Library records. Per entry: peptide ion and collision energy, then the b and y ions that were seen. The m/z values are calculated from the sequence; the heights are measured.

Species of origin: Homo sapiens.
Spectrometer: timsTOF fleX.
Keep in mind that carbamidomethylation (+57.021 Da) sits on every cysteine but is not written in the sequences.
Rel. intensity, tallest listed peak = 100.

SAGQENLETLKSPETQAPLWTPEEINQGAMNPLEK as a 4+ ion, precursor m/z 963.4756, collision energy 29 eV
(276.16 : 44) = y2
(486.29 : 46) = y4
(494.25 : 85) = y9^2
(551.27 : 65) = y10^2
(600.34 : 65) = y5
(629.82 : 100) = b12^2
(672.33 : 43) = y12^2
(731.38 : 65) = y6
(785.38 : 58) = y14^2
(802.41 : 38) = y7
(829.37 : 65) = b8
(835.91 : 40) = y15^2
(857.42 : 52) = b16^2
(859.43 : 28) = y8
(892.94 : 57) = b17^2
(987.49 : 17) = y9
(998.01 : 63) = b19^2
(1034.01 : 78) = y18^2
(1043.50 : 39) = b10
(1091.04 : 19) = b20^2
(1101.54 : 52) = y10
(1133.56 : 36) = y20^2
(1141.57 : 78) = b21^2
(1319.14 : 40) = b24^2
(1375.68 : 7) = b25^2
(1626.28 : 45) = b30^2

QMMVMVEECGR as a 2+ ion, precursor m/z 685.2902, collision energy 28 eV
(260.11 : 40) = b2
(521.21 : 23) = y4
(650.26 : 58) = y5
(720.32 : 100) = b6
(749.32 : 46) = y6
(880.37 : 43) = y7
(979.43 : 75) = y8
(1110.47 : 60) = y9

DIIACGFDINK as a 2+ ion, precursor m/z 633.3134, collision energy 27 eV
(229.12 : 57) = b2
(261.16 : 55) = y2
(342.20 : 54) = b3
(413.24 : 100) = b4
(489.27 : 14) = y4
(573.27 : 36) = b5
(636.34 : 44) = y5
(693.36 : 79) = y6
(777.36 : 36) = b7
(853.39 : 49) = y7
(892.39 : 14) = b8
(924.42 : 76) = y8
(1005.47 : 21) = b9
(1037.51 : 65) = y9
(1119.51 : 15) = b10

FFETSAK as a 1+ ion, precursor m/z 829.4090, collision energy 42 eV
(295.14 : 86) = b2
(305.18 : 84) = y3
(406.23 : 98) = y4
(424.19 : 100) = b3
(525.23 : 79) = b4
(535.27 : 76) = y5
(612.27 : 64) = b5
(682.34 : 41) = y6
(683.30 : 59) = b6

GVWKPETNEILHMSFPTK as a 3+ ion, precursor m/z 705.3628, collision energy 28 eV
(343.18 : 58) = b3
(345.21 : 26) = y3
(492.28 : 37) = y4
(537.29 : 100) = y9^2
(579.31 : 40) = y5
(702.87 : 46) = b12^2
(710.35 : 76) = y6
(822.41 : 43) = y14^2
(847.41 : 55) = y7
(885.44 : 9) = b15^2
(886.46 : 19) = y15^2
(912.46 : 22) = b8
(960.50 : 83) = y8
(979.50 : 86) = y16^2
(1041.50 : 43) = b9
(1073.58 : 55) = y9
(1154.58 : 44) = b10

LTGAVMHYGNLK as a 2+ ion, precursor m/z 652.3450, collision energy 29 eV
(431.26 : 89) = y4
(442.27 : 59) = b5
(594.32 : 32) = y5
(710.37 : 48) = b7
(731.38 : 54) = y6
(862.42 : 87) = y7
(873.43 : 43) = b8
(961.49 : 67) = y8
(1032.53 : 57) = y9
(1089.55 : 100) = y10
(1157.58 : 64) = b11
(1190.60 : 9) = y11

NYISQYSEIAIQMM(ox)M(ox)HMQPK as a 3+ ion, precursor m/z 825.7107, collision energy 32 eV
(278.11 : 36) = b2
(391.20 : 8) = b3
(478.23 : 35) = b4
(769.35 : 100) = b6
(787.36 : 32) = y6
(853.89 : 58) = y14^2
(935.42 : 54) = y15^2
(999.45 : 39) = y16^2
(1042.97 : 51) = y17^2
(1098.51 : 17) = b9
(1099.51 : 43) = y18^2
(1169.55 : 29) = b10

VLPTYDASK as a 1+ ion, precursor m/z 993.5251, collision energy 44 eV
(411.26 : 76) = b4
(574.32 : 72) = b5
(583.27 : 100) = y5
(684.32 : 29) = y6
(689.35 : 48) = b6
(781.37 : 56) = y7
(847.42 : 52) = b8
(894.46 : 40) = y8

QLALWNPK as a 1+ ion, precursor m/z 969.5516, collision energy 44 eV
(313.19 : 77) = b3
(358.21 : 42) = y3
(544.29 : 68) = y4
(612.35 : 11) = b5
(657.37 : 88) = y5
(726.39 : 100) = b6
(728.41 : 62) = y6

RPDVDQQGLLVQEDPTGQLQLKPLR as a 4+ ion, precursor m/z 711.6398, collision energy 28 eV
(369.19 : 17) = b3
(385.26 : 22) = y3
(420.20 : 52) = b7^2
(448.71 : 51) = b8^2
(468.26 : 17) = b4
(505.26 : 45) = b9^2
(561.80 : 34) = b10^2
(583.28 : 21) = b5
(611.33 : 24) = b11^2
(625.88 : 100) = y11^2
(675.36 : 34) = b12^2
(683.40 : 49) = y12^2
(711.34 : 16) = b6
(747.92 : 23) = y13^2
(754.49 : 4) = y6
(797.40 : 34) = b14^2
(811.95 : 49) = y14^2
(839.40 : 34) = b7
(861.48 : 64) = y15^2
(867.58 : 20) = y7
(896.42 : 23) = b8
(896.45 : 48) = b16^2
(918.02 : 32) = y16^2
(1009.51 : 24) = b9
(1122.59 : 24) = b10
(1221.66 : 22) = b11

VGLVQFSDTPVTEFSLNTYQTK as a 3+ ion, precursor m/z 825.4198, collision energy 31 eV
(248.16 : 53) = y2
(376.22 : 61) = y3
(377.69 : 49) = y6^2
(477.75 : 56) = y8^2
(497.31 : 100) = b5
(539.28 : 39) = y4
(551.28 : 96) = y9^2
(640.33 : 49) = y5
(644.38 : 30) = b6
(666.33 : 69) = y11^2
(754.37 : 50) = y6
(764.39 : 37) = y13^2
(814.91 : 33) = y14^2
(846.44 : 18) = b8
(867.46 : 39) = y7
(947.48 : 41) = b9
(954.49 : 52) = y8
(989.48 : 57) = y17^2
(1053.50 : 42) = y18^2
(1101.56 : 14) = y9
(1103.04 : 48) = y19^2
(1143.60 : 22) = b11
(1244.65 : 30) = b12
(1373.69 : 13) = b13
(1430.72 : 27) = y12

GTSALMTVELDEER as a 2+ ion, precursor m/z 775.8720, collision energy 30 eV
(317.15 : 45) = b4
(430.23 : 76) = b5
(548.23 : 33) = y4
(561.27 : 18) = b6
(661.32 : 45) = y5
(662.32 : 20) = b7
(761.39 : 15) = b8
(790.36 : 100) = y6
(889.43 : 43) = y7
(890.43 : 33) = b9
(990.47 : 46) = y8
(1003.51 : 17) = b10
(1118.54 : 37) = b11
(1121.51 : 19) = y9
(1234.60 : 45) = y10
(1376.62 : 16) = b13

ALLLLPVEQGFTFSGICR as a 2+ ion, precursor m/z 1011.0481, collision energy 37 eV
(298.21 : 40) = b3
(411.30 : 91) = b4
(505.26 : 36) = y4
(524.38 : 81) = b5
(592.29 : 51) = y5
(621.43 : 38) = b6
(720.50 : 47) = b7
(739.36 : 100) = y6
(977.60 : 53) = b9
(987.47 : 11) = y8
(1044.49 : 48) = y9
(1172.55 : 61) = y10
(1181.69 : 39) = b11
(1497.72 : 9) = y13
(1610.80 : 18) = y14